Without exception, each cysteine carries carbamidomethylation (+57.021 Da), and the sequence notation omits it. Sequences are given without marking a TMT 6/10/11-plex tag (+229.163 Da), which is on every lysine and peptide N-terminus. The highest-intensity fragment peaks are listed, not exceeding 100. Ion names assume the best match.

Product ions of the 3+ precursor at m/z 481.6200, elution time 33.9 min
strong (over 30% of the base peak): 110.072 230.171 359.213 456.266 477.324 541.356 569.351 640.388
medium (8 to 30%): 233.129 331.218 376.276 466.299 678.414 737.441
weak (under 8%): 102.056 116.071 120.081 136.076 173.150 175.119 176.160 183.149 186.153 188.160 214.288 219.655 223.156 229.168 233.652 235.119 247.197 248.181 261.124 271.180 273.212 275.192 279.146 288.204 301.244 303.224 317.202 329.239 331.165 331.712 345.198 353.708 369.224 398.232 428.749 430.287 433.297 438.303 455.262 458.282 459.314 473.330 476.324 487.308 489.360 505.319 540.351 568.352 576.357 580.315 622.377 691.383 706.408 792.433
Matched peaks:
102.056  imm(E)
110.072  imm(H)
136.076  imm(Y)
230.171  whole tag
233.129  int(PY-CO)
235.119  int(HP)
261.124  int(PY)
331.218  a1
353.708  b4++
359.213  b1
369.224  y4++
376.276  y1
428.749  y5-H2O++
456.266  b2
459.314  y2-H2O
477.324  y2
541.356  a3
569.351  b3
622.377  y3-H2O
640.388  y3
678.414  a4
706.408  b4
737.441  y4
Ranked matches: {"EPIHPYTK": "99%"}
Modifications: only the fixed ones; Monoisotopic mass: 1441.8335 Da; Mass error: +3.2 ppm; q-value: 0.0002; Protein match: Titin (Ttn, A2ASS6); Species: Mus musculus

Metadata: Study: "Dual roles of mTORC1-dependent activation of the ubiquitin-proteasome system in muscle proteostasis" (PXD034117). The sample was prepared from Mus musculus. Digestion of the proteins employed trypsin. Source instrument: Q Exactive HF.